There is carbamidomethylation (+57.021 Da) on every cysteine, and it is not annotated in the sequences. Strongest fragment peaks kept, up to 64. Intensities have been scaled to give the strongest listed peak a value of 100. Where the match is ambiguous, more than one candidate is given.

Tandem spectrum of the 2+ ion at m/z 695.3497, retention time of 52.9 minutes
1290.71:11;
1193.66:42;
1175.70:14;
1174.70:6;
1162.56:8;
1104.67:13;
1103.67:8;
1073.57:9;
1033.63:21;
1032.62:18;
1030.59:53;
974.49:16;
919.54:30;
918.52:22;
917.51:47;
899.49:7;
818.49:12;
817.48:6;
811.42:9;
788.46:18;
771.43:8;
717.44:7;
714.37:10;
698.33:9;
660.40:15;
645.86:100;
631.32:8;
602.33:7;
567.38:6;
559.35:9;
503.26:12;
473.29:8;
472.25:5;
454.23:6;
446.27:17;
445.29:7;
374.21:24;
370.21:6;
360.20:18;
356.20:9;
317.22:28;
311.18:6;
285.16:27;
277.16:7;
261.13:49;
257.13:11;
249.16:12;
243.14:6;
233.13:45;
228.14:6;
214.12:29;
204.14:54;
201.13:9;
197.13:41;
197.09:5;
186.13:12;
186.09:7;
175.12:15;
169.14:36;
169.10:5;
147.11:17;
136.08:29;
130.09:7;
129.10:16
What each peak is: 147.11 (y1 +K), 698.33 (y6), 811.42 (y7 +L), 974.49 (y8 +Y), 1162.56 (y10 +ST), 631.32 (y11 2+ +V), 228.14 (b3 +AGV), 129.10 (y1-H2O), 130.09 (y1-NH3), 277.16 (y2-NH3), 136.08 (imm. Y)
Shortlist:
* AGVSTYLSGEMFK (confidence 90%)
Modified residues: none; Theoretical neutral mass: 1388.6646 Da; Error: +14.6 ppm; Cleavages seen: 6 of 12; From protein: ATP-dependent RecD2 DNA helicase (recD2, A0A1D2LFR3); Organism: Brochothrix thermosphacta; Precursor neutral mass: 1388.685 Da
Likely also present: VPYLEQTLEIGK, 2+, precursor 695.39. Ions: 197.13 (b2), 204.14 (y2), 317.22 (y3), 360.20 (b3), 446.27 (y4), 559.35 (y5), 602.33 (b5), 660.40 (y6), 788.46 (y7), 917.51 (y8), 1030.59 (y9), 1073.57 (b9), 1193.66 (y10), 1290.71 (y11)

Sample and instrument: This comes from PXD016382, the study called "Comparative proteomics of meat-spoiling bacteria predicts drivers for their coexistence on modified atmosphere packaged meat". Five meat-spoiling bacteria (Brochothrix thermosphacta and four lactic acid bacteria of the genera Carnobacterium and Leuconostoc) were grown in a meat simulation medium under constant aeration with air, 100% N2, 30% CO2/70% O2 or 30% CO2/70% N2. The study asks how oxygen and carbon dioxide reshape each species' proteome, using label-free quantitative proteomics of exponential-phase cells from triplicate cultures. Sample details: material: bacterial cells; medium: meat simulation medium; time: exponential growth phase. Proteins were digested with trypsin. Data were collected with HCD fragmentation on Q Exactive HF-X.